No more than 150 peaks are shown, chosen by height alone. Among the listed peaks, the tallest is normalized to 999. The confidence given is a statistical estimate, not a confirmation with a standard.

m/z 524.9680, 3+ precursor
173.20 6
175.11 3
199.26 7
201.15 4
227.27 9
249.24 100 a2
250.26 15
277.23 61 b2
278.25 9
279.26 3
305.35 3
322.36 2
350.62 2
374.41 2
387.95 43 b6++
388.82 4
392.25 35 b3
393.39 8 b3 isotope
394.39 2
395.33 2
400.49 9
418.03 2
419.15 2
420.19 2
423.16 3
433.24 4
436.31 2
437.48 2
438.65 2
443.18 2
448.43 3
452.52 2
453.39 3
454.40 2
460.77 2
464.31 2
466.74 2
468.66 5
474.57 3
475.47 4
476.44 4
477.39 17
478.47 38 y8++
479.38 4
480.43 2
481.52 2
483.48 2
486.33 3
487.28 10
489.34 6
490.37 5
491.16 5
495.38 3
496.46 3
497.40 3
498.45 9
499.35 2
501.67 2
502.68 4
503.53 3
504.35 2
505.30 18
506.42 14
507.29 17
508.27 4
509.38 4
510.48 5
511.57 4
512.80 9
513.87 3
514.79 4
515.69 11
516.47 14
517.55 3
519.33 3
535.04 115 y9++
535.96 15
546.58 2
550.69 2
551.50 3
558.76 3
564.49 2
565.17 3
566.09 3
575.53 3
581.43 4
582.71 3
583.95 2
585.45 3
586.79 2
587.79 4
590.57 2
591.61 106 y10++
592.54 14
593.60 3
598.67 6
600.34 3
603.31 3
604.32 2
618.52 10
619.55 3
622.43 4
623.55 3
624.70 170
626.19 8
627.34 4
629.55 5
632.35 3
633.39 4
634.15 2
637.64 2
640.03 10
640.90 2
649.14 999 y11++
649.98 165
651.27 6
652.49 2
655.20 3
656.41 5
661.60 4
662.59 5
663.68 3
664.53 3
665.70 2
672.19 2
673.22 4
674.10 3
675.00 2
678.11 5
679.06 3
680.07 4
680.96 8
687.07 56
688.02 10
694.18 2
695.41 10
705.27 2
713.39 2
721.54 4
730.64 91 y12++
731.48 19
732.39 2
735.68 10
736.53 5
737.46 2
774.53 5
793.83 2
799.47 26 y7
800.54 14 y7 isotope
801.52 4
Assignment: LYDIIRPGVVNWK
Confidence: firm
Modified residues: none | Formula: C75H117N19O18 | Calculated monoisotopic mass: 1571.8824 Da | Precursor mass error: -0.1 ppm | Share of listed intensity explained: 61% | Observed mass: 1571.882 Da

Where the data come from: Taxon: Magallana gigas. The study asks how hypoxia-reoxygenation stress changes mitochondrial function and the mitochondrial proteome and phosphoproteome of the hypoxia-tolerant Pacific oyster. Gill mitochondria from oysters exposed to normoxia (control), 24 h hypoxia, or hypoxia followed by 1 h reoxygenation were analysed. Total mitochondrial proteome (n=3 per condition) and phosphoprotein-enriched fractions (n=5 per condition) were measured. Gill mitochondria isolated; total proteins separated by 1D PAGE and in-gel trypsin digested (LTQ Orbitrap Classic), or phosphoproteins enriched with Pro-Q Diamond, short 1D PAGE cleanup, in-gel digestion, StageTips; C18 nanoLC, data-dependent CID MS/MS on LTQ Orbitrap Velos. The sample: material: gill mitochondria; extract: phosphoprotein-enriched mitochondrial proteins. The protein sample was treated with trypsin for digestion. Fragment m/z values are accurate only to about 0.5.